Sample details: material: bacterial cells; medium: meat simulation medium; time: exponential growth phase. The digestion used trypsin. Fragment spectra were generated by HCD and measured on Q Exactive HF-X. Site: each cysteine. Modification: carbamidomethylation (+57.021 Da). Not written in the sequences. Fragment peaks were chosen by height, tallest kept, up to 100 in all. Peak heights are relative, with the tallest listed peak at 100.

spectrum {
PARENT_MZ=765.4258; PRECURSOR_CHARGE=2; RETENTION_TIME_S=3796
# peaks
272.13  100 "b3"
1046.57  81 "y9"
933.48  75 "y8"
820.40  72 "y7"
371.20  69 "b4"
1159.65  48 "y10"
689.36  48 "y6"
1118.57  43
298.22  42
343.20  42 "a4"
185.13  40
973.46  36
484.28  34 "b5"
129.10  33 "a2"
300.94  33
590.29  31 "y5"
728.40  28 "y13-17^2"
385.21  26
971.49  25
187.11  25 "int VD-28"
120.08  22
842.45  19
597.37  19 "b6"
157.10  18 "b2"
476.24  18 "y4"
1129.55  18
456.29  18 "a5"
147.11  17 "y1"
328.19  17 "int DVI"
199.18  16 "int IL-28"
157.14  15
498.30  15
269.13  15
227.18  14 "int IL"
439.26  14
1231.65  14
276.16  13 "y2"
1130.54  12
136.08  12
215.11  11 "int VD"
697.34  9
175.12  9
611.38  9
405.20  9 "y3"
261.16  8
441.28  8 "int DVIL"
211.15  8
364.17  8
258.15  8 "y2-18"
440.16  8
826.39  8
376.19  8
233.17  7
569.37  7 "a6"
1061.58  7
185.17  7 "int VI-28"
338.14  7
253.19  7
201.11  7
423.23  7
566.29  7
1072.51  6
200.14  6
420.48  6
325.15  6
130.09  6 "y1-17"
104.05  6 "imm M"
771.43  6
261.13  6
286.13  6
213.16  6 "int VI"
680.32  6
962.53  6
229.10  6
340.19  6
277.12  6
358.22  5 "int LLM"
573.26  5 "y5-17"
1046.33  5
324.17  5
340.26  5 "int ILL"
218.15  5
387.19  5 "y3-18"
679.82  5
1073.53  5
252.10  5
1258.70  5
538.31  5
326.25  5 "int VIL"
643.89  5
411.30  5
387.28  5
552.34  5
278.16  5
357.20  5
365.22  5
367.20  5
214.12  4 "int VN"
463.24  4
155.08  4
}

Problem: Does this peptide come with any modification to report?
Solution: None to report.

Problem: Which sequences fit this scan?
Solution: GVDVILLMVNAEEK
Confidence in the match: 99%
Not ruled out: none

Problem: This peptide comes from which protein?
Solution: GTPase Era (era, A0AAW8RC94, Carnobacterium divergens), residues 85 to 98.